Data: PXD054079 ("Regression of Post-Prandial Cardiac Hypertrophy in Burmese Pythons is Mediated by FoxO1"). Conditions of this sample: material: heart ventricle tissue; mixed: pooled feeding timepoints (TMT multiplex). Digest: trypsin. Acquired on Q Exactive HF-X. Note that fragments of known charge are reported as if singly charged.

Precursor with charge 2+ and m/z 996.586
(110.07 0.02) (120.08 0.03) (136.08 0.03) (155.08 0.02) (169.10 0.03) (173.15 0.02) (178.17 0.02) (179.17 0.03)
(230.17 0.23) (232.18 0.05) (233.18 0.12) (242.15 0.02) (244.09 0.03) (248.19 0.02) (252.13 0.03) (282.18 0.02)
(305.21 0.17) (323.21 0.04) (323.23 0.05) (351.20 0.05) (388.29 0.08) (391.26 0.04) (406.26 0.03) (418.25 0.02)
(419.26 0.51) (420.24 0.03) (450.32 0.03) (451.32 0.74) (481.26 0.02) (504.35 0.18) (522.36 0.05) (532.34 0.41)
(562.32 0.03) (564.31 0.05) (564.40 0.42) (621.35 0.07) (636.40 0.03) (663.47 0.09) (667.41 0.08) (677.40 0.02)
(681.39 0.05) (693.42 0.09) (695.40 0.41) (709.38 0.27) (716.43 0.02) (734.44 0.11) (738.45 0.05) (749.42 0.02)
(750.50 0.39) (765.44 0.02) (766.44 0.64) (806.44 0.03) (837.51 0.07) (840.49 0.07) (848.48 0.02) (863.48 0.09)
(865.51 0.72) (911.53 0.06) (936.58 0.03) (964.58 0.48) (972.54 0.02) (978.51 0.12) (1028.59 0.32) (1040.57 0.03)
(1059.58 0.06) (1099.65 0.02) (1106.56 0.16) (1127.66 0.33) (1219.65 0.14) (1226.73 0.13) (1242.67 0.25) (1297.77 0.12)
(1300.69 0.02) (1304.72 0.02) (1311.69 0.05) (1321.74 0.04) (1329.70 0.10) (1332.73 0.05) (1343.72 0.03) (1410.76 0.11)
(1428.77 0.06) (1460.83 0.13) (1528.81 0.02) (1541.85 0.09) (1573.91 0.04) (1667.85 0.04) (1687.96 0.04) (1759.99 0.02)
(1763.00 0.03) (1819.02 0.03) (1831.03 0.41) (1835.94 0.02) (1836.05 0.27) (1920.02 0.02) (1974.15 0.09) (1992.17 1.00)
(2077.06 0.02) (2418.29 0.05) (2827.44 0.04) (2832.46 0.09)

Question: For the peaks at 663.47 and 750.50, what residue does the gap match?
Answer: The distance between the peaks is 87.03, which fits the residue mass of serine (S), 87.03.

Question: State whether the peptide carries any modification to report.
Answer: Yes. Reportable: a TMTpro tag on the N-terminus and a TMTpro tag on K12.

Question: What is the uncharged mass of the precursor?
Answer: Applying (m/z − 1.00728) × 2 yields 1991.157 Da.

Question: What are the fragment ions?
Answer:
| m/z | ion |
|---|---|
| 451.32 | y1 +K(+304.21) |
| 564.40 | y2 +L |
| 663.47 | y3 +V |
| 750.50 | y4 +S |
| 1028.59 | y6 +YD |
| 1226.73 | y8 +VV |
| 1297.77 | y9 +A |
| 1460.83 | y10 +Y |
| 1573.91 | y11 +I |
| 419.26 | b1 +(+304.21)-N |
| 532.34 | b2 +I |
| 695.40 | b3 +Y |
| 766.44 | b4 +A |
| 865.51 | b5 +V |
| 964.58 | b6 +V |
| 1242.67 | b8 +YD |
| 1329.70 | b9 +S |
| 1428.77 | b10 +V |
| 1541.85 | b11 +L |
| 677.40 | b3-H2O |
| 749.42 | b4-NH3 |
| 848.48 | b5-NH3 |
| 1311.69 | b9-H2O |
| 1410.76 | b10-H2O |
| 391.26 | a1 |
| 504.35 | a2 |
| 667.41 | a3 |
| 738.45 | a4 |
| 837.51 | a5 |
| 936.58 | a6 |
| 1992.17 | precursor |
| 136.08 | imm. Y |
| 305.21 | intact tag |

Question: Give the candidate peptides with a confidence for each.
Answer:
#1 (+304.21)-NIYAVVYDSVLK(+304.21) | 0.99

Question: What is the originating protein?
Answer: Proteasome activator complex subunit 1 (PSME1, A0A9F3QSS2), residues 211 to 222.